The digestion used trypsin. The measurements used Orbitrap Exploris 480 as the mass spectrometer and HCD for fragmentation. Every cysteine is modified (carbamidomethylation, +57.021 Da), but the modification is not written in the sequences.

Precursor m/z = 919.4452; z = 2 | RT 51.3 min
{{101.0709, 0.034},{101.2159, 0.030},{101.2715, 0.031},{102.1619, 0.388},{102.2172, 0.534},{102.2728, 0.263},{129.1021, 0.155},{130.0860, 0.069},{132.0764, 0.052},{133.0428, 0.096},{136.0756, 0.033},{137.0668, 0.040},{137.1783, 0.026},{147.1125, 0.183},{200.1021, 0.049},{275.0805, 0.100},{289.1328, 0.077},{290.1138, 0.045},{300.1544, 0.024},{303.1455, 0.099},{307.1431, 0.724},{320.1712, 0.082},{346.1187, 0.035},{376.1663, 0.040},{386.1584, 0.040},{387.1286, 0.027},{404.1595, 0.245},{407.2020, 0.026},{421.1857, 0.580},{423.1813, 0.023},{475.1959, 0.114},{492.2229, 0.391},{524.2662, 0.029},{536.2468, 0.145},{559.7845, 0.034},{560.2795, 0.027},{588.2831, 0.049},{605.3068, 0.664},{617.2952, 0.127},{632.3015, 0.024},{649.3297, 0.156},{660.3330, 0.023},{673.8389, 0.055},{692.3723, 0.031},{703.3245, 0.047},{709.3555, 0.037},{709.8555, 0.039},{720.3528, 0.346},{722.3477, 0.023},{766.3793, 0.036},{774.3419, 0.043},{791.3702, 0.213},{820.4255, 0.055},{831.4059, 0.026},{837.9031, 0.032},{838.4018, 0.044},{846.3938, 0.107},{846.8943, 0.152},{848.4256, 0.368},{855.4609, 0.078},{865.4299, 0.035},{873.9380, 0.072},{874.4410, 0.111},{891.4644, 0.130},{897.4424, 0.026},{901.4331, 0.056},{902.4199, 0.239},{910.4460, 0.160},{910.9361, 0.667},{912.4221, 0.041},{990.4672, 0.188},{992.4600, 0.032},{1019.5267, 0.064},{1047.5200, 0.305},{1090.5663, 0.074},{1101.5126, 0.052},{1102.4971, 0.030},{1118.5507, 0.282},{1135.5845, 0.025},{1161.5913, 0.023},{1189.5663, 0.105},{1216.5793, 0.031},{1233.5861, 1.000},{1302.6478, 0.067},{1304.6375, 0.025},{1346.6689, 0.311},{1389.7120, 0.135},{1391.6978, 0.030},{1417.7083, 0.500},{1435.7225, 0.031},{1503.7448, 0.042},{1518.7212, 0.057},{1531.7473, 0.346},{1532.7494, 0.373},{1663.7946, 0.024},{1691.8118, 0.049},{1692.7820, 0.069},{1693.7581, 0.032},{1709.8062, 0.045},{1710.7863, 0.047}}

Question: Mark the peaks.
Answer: y1 +K (147.1125), y2 +C (307.1431), y3 +N (421.1857), y4 +A (492.2229), y5 +L (605.3068), y7 +AD (791.3702), y9 +AQ (990.4672), y11 +AQ (1189.5663), y12 +L (1302.6478), y14 +SE (1518.7212), b2 +YR (320.1712), b3 +S (407.2020), b4 +E (536.2468), b5 +L (649.3297), b7 +AQ (848.4256), b9 +AQ (1047.5200), b9(2+) (524.2662), b10 +A (1118.5507), b10(2+) (559.7845), b11 +D (1233.5861), b11(2+) (617.2952), b12 +L (1346.6689), b12(2+) (673.8389), b13 +A (1417.7083), b13(2+) (709.3555), b14 +N (1531.7473), b14(2+) (766.3793), b15(2+) +C (846.3938), y1-18 (129.1021), y1-17 (130.0860), y2-18 (289.1328), y2-17 (290.1138), y3-17 (404.1595), y4-17 (475.1959), y5-17 (588.2831), y7-17 (774.3419), b2-17 (303.1455), b5-17 (632.3015), b7-17 (831.4059), a7 (820.4255), a9 (1019.5267), a10 (1090.5663), a13 (1389.7120), a14 (1503.7448), precursor-18(2+) (910.4460), precursor-17(2+) (910.9361), internal-AQ (200.1021), internal-NC (275.0805), internal-ADL (300.1544), internal-ANC (346.1187), imm(Q) (101.0709), imm(C(cam)) (133.0428), imm(Y) (136.0756), b13(2+)+i (709.8555), b15(2+)+i (846.8943), b14+i (1532.7494)

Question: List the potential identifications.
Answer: YRSELAQAQADLANCK
Probability: 99%
Next best: none found